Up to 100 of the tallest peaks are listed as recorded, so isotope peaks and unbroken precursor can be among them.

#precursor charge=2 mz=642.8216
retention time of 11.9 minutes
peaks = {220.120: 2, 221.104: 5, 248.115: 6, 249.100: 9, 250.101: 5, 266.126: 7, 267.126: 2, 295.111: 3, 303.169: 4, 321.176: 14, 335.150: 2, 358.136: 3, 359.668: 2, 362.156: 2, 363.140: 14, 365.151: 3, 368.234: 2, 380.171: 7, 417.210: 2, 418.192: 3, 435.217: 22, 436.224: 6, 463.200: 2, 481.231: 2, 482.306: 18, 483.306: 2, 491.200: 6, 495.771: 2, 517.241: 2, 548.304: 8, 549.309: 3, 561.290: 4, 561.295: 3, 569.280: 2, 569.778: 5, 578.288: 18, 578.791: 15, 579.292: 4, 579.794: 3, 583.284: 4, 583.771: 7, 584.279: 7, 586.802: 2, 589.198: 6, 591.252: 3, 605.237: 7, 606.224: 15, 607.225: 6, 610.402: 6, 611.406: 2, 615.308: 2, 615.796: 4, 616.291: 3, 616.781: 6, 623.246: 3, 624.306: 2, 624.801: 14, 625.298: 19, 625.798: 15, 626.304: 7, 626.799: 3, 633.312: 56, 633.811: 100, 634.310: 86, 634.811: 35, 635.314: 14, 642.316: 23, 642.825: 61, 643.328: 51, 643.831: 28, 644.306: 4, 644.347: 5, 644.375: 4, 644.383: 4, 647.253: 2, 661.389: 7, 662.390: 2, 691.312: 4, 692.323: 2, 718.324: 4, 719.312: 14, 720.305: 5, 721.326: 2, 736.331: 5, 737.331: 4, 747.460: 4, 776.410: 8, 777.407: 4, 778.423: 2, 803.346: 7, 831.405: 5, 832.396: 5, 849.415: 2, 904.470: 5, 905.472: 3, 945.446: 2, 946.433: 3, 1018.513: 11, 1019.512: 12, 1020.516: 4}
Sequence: QHNQDLINSSK picked at isotope +1
Match probability: 90%
Runners-up: none
Calculated mass: 1282.6266 Da
Share of listed intensity explained: 64%
Measured neutral mass: 1283.629 Da (M+1 peak)
Order not fixed by the main ion series: S9-K11
Ion assignments:
248.115	b2-H2O
249.100	b2-NH3
266.126	b2
267.126	b2 M+1
303.169	y3-H2O
321.176	y3
358.136	internal-NQD
359.668	b6-H2O^2+
362.156	b3-H2O
363.140	b3-NH3
380.171	b3
417.210	y4-H2O
418.192	y4-NH3
435.217	y4
436.224	y4 M+1
491.200	b4-NH3
517.241	b9-NH3^2+
548.304	y5
549.309	y5 M+1
569.280	y10-H2O^2+
569.778	y10-NH3^2+
578.288	y10^2+
578.791	y10^2+ M+1
579.292	y10^2+ M+2
579.794	y10^2+ M+3
605.237	b5-H2O
606.224	b5-NH3
607.225	b5-NH3 M+1
623.246	b5
633.312	precursor-H2O^2+
633.811	precursor-NH3^2+
634.310	precursor-NH3^2+ M+1
634.811	precursor-NH3^2+ M+2
635.314	precursor-NH3^2+ M+3
642.316	precursor^2+
661.389	y6
662.390	y6 M+1
718.324	b6-H2O
719.312	b6-NH3
736.331	b6
737.331	b6 M+1
776.410	y7
777.407	y7 M+1
831.405	b7-H2O
832.396	b7-NH3
849.415	b7
904.470	y8
905.472	y8 M+1
945.446	b8-H2O
946.433	b8-NH3
1018.513	y9
1019.512	y9 M+1
1020.516	y9 M+2

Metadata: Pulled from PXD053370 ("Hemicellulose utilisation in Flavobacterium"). Biological source: Flavobacterium sp. F52. Sample details: strain: DSM2064 (UW101); material: whole cells; medium: minimal A medium with xyloglucan. Protease used: trypsin. Data were collected on Orbitrap Fusion.